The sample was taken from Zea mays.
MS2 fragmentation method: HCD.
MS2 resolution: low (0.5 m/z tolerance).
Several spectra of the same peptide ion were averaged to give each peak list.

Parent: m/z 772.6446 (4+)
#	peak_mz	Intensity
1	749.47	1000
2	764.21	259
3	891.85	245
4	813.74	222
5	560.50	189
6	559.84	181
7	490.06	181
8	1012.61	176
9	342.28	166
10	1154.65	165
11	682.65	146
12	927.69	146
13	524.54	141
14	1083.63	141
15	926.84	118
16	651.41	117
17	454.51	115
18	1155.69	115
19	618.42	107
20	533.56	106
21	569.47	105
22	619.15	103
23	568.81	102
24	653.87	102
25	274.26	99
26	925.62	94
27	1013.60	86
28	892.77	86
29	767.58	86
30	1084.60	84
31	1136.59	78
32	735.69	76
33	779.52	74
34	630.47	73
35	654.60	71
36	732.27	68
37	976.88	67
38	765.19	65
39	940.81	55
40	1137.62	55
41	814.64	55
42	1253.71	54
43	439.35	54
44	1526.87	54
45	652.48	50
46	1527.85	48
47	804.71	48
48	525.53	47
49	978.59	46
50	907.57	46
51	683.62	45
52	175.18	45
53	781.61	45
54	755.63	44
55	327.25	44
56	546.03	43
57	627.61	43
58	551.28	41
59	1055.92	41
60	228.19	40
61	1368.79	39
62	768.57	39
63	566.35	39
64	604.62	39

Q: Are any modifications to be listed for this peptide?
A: Negative.

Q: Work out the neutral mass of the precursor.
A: 3086.549 Da, found by subtracting 1.00728 from the m/z and multiplying the difference by 4.

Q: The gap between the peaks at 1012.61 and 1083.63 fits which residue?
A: The gap amounts to 71.02; the matching residue is alanine (A) at residue mass 71.04.

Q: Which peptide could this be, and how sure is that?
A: RGGAPPDQQASAVAGVVGTDVAASGTHGAVEVR (confidence 99%)

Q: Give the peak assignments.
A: y1 = 175.18 | y2 = 274.26 | b4 = 342.28 | b5 = 439.35 | b9(2+) = 454.51 | b10(2+) = 490.06 | b11(2+) = 533.56 | b12(2+) = 568.81 | b13(2+) or y20(3+) = 618.42 | y13(2+) = 627.61 | y6 = 630.47 | b7 = 651.41 | b7 13C = 652.48 | b14(2+) = 653.87 | b15(2+) = 682.65 | y7-H2O = 749.47 | y16(2+) = 764.21 | y7 = 767.58 | y7 13C = 768.57 | b8 = 779.52 | b17(2+) = 781.61 | y17(2+) = 813.74 | y19(2+) = 891.85 | y9 = 925.62 | y20(2+) = 926.84 | y21(2+) = 976.88 | b10 = 978.59 | y10 = 1012.61 | y10 13C = 1013.60 | y23(2+) = 1055.92 | y11 = 1083.63 | y11 13C = 1084.60 | b12 = 1136.59 | y12 = 1154.65 | y12 13C = 1155.69 | y13 = 1253.71 | y14 = 1368.79 | y16 = 1526.87 | y16 13C = 1527.85

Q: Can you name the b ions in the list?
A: b4, b5, b7, b8, b9, b10, b11, b12, b14, b15 and b17.

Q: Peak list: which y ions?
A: y1, y2, y6, y7, y9, y10, y11, y12, y13, y14, y16, y17, y19, y20, y21 and y23.

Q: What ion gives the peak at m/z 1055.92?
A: The signal at m/z 1055.92 is annotated y23(2+): the last 23 residues (SAVAGVVGTDVAASGTHGAVEVR), charge 2+.